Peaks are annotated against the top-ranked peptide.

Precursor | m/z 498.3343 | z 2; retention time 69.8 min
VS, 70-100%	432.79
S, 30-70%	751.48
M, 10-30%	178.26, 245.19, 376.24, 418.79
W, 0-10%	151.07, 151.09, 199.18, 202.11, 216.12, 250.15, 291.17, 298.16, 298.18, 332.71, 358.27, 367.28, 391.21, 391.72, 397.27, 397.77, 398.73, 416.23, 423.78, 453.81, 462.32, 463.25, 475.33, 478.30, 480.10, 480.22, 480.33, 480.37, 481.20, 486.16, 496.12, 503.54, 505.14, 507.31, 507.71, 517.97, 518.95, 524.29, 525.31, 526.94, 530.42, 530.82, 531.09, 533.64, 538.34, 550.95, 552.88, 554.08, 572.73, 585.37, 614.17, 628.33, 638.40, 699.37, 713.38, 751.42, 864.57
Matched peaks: 245.19 = y(2) +LL | 358.27 = y(3) +L | 480.33 = b(4) | 638.40 = b(6) +AS | 751.48 = b(7) +L | 376.24 = b(7)++ | 864.57 = b(8) +L | 432.79 = b(8)++ | 462.32 = b(4)-H2O | 423.78 = b(8)-H2O++ | 199.18 = a(2) | 525.31 = internal PRASL
Best hit: LIPRASLLL
Match probability: 85%
Close rivals: APRTVLLLL (10%)
More than one sequence is compatible with the scan.
Mass error: +0.1 ppm | Intensity explained: 56% | Backbone bonds with an ion: 4 of 8 | Measured neutral mass: 994.654 Da

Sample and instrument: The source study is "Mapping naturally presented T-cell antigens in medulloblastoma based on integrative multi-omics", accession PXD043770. Source organism: Homo sapiens. Conditions of this sample: material: brain tumor tissue; clinical group: medulloblastoma; extract: HLA class I immunoprecipitation (W6/32). The peptides under study were measured in the absence of a protease digestion step. Acquisition details: instrument Orbitrap Fusion Lumos, fragmentation CID.